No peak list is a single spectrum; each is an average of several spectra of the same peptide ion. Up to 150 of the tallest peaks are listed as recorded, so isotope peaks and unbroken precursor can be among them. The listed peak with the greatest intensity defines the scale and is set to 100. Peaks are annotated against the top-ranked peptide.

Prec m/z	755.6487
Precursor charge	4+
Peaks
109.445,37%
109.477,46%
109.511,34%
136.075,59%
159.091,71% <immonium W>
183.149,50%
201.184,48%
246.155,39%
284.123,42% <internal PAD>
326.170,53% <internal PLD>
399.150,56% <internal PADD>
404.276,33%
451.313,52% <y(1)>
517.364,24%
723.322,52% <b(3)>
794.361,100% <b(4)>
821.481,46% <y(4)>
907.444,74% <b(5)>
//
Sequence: (itraq8)-C(cam)EEAIPLDAWVPADDVLPLC(cam)K(itraq8)
Confidence: 0.90
Alternatives: none found
Chemical formula: C121[13C]14H215N31[15N]2O40S2 | Monoisotopic mass: 3018.5656 Da | Bond coverage: 5 of 20 | Protein: Ferredoxin--nitrite reductase, chloroplastic (NIR1, Q39161) | Protein positions: 293-313 | Protein's organism: Arabidopsis thaliana | Residues whose order the peaks leave open: C1-E3, P6-L17, P18-C20

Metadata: organism=Arabidopsis thaliana. Fragmentation method: HCD.